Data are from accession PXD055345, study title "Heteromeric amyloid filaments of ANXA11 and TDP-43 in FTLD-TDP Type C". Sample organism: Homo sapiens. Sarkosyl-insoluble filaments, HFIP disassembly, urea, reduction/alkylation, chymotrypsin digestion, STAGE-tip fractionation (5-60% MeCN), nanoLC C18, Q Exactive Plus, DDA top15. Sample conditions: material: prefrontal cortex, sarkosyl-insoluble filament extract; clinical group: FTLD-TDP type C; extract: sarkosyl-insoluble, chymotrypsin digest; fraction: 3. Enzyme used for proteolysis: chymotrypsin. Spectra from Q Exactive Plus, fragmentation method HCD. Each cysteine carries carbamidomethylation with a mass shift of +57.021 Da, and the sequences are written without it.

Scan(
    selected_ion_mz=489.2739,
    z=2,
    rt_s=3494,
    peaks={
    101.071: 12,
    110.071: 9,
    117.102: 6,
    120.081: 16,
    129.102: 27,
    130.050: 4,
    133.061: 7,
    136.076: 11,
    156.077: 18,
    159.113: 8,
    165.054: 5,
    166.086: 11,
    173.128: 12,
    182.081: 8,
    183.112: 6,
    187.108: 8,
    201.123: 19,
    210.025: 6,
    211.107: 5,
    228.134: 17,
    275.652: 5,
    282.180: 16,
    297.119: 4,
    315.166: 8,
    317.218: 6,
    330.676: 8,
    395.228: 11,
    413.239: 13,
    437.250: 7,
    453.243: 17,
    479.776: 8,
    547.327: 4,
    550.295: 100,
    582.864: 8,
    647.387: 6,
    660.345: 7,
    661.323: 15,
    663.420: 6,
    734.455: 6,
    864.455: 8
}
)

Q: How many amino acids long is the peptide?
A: It has 9 residues.

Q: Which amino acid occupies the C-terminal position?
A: Residue: histidine (H).

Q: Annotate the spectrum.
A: [(550.30, "y5"), (201.12, "b2"), (156.08, "y1"), (228.13, "internal VQ"), (453.24, "y4"), (282.18, "b3-H2O"), (661.32, "y6-NH3"), (101.07, "Imm-Q"), (173.13, "a2"), (395.23, "internal PPSL"), (110.07, "Imm-H"), (864.46, "y8"), (159.11, "internal SV-CO"), (187.11, "internal SV"), (315.17, "internal SVQ"), (330.68, "y6-H2O++"), (660.35, "y6-H2O"), (183.11, "b2-H2O"), (275.65, "y5++")]

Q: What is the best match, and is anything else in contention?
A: ISVQPPSLH (0.99)